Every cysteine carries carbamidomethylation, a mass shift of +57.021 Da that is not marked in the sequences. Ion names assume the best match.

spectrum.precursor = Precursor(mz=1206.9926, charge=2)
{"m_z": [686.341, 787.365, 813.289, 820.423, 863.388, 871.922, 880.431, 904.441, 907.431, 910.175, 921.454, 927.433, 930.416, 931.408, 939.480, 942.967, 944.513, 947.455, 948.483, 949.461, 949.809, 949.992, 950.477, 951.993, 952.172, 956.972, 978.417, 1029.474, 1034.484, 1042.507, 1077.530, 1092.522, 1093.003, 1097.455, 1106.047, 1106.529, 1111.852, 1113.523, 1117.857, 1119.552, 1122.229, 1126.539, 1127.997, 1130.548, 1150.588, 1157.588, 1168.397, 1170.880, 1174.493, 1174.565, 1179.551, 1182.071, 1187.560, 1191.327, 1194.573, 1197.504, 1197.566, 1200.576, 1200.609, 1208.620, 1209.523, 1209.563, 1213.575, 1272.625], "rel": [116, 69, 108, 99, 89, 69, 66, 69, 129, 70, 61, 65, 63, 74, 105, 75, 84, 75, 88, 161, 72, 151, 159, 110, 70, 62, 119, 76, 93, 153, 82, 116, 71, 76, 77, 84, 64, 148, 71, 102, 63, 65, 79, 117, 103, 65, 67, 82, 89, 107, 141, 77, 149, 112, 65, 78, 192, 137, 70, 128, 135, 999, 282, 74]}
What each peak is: 863.388 (y7); 978.417 (y8 +D); 813.289 (b6)
Potential peptides:
- YEEDFESFM(ox)LQDTSSYYSR	tentative, 60%

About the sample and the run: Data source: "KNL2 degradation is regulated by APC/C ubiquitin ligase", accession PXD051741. This one is from Arabidopsis thaliana. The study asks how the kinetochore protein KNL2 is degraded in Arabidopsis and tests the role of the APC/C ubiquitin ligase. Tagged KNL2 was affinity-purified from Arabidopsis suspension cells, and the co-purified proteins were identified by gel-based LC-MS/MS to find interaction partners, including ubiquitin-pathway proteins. Recorded for this sample: extract: IgG bead affinity purification, in-gel tryptic digest. Digestion enzyme: trypsin. Spectrometer: maXis.